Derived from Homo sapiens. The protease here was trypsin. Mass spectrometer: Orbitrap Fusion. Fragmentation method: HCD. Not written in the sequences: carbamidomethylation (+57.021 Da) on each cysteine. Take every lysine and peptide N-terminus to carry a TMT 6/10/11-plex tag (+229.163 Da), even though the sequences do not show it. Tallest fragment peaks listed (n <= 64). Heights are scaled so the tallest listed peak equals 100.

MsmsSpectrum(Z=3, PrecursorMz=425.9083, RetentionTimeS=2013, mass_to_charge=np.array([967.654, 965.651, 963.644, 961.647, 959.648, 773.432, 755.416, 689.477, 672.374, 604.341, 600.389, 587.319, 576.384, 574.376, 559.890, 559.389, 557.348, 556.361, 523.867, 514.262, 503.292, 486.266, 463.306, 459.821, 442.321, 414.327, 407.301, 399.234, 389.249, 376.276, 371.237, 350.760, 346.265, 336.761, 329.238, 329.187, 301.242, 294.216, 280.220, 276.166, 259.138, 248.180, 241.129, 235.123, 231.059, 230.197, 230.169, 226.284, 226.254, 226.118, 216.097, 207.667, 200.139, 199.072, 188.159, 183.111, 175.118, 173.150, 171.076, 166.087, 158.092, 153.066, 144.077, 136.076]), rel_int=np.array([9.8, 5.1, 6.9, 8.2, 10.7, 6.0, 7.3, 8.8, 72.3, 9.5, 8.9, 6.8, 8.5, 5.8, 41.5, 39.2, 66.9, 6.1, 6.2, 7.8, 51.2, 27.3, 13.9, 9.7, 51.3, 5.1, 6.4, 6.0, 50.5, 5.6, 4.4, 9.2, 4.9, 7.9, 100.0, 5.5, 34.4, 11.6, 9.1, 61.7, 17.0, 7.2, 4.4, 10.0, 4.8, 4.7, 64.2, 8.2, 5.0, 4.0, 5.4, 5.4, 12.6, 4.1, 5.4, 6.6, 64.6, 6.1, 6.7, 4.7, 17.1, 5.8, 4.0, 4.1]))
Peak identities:
ion	m/z
y1-NH3+	158.092
y1+	175.118
internal TN	216.097
tag ion	230.169
internal DD	231.059
y2-NH3+	259.138
y2+	276.166
a1+	301.242
b1+	329.238
y3-H2O+	371.237
y3+	389.249
a2+	414.327
b2+	442.321
y4-NH3+	486.266
y4+	503.292
b3+	557.348
y5-NH3+	587.319
y5+	604.341
b4+	672.374
b5-H2O+	755.416
Peptide call: VIDDTNITR, probability 99%
Theoretical neutral mass: 1274.7033 Da
Mass error: -0.2 ppm
Bonds covered: 8 of 8
Measured neutral mass: 1274.703 Da